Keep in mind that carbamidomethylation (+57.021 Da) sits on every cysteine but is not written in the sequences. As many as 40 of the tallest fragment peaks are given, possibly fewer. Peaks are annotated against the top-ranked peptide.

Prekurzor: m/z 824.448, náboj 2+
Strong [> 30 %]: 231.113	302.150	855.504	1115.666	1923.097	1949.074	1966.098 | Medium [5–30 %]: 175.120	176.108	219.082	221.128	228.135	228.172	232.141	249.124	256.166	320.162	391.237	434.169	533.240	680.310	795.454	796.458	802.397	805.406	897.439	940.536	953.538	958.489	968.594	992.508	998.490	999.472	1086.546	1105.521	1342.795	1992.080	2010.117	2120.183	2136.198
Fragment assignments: 175.120 -> y1+ +R, 855.504 -> y9+, 968.594 -> y10+ +I, 1115.666 -> y11+ +F, 1342.795 -> y13+ +QV, 219.082 -> b2+ +M(ox)A, 434.169 -> b4+ +SQ, 533.240 -> b5+ +V, 680.310 -> b6+ +F
Suggested sequence: M(ox)ASQVFIPLTVGGGVR [0.90]
Molecular formula: C73H122N20O21S
Monoisotopic mass: 1646.8814 Da
Share of listed intensity explained: 27%
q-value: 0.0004
From protein: Imidazole glycerol phosphate synthase subunit hisF1 (hisF1, Q9HU44)
Location: 70-85
Taxon: Pseudomonas aeruginosa
Measured neutral mass: 1646.881 Da

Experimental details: The sample derives from Pseudomonas aeruginosa BWHPSA046. Experimental condition: strain: PAO1; material: total cell lysate; extract: streptavidin enrichment of desthiobiotin-clicked proteins. Digestion was done with trypsin. Source instrument: Q Exactive Plus. The peak lists were processed by MaxQuant, which moves fragments of known charge to their 1+ m/z.